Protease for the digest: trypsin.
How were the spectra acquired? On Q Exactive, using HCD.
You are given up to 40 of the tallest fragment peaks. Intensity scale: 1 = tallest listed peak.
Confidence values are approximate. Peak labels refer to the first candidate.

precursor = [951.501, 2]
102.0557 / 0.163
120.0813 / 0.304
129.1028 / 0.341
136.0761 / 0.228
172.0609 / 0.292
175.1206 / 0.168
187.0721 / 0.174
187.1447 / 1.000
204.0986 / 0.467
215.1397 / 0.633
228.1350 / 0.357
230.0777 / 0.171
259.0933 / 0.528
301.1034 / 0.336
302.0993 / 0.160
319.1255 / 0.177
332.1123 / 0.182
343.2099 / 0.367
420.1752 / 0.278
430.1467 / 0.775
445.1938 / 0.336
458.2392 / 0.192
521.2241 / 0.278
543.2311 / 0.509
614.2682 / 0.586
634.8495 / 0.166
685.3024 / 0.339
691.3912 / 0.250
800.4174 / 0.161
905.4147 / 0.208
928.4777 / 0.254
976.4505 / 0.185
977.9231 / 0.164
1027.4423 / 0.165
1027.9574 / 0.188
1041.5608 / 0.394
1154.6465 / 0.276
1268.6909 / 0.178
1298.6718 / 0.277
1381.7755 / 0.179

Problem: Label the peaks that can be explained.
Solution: a2 = 187.1447, b2 = 215.1397, y2 = 204.0986, b9 = 1041.5608, internal LN = 228.1350, b4 = 445.1938, y4 = 420.1752, y5 = 521.2241, b10 = 1154.6465, b8 = 928.4777, b12^2 = 691.3912, b12 = 1381.7755, b11 = 1268.6909, y3 = 319.1255, y2-NH3 = 187.0721, internal DN = 230.0777, b11^2 = 634.8495, b7 = 800.4174, y3-NH3 = 302.0993

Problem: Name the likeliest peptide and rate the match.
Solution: TIDDLKNQILNLTTDNA (confidence 0.99)

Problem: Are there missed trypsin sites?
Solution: Missed sites: 1, after K6.